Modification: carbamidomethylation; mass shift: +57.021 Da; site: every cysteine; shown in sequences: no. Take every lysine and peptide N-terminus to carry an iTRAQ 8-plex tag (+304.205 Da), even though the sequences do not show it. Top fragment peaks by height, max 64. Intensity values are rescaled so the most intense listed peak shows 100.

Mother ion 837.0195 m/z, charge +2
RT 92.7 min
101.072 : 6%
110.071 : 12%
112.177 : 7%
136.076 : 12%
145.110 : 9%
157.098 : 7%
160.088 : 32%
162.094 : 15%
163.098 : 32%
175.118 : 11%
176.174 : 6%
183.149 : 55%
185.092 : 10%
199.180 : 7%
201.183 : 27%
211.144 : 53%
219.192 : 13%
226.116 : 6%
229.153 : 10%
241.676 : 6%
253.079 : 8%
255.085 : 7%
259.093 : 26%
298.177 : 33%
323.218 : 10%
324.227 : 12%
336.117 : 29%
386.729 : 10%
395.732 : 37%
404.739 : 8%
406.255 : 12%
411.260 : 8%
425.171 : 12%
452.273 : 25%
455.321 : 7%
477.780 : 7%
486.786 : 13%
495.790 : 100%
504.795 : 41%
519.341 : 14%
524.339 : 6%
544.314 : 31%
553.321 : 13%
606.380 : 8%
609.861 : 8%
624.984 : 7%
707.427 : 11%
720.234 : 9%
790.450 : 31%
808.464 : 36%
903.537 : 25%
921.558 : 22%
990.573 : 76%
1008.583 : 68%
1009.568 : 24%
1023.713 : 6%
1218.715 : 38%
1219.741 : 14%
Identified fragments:
y2+: 229.15
y4+: 455.32
b1+: 406.26
b2+: 519.34
b3+: 606.38
b4+: 707.43
b5+: 808.46
b6+: 921.56
b7+: 1008.58
b9+: 1218.72
y2-H2O+: 211.14
y3-H2O+: 324.23
b5-H2O+: 790.45
b6-H2O+: 903.54
b7-H2O+: 990.57
internal ISP: 298.18
internal ISPL: 411.26
Call: TISTTISPLLLIP
Est. probability: 0.99
Other candidates: none
Mods: only the fixed ones | Elemental formula: C71[13C]7H137N16[15N]O22 | Precursor error: -5.1 ppm | Protein match: Arachidonate 5-lipoxygenase-activating protein (ALOX5AP, P20292) | Protein's organism: Homo sapiens | Order taken from the database: P8-L9, I12-P13

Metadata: Sample origin: Homo sapiens. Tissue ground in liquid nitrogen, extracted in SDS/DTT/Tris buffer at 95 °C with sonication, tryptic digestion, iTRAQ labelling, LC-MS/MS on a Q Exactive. Experimental condition: material: uterosacral ligament connective tissue. The enzyme used for digestion was trypsin. These spectra were measured on Q Exactive.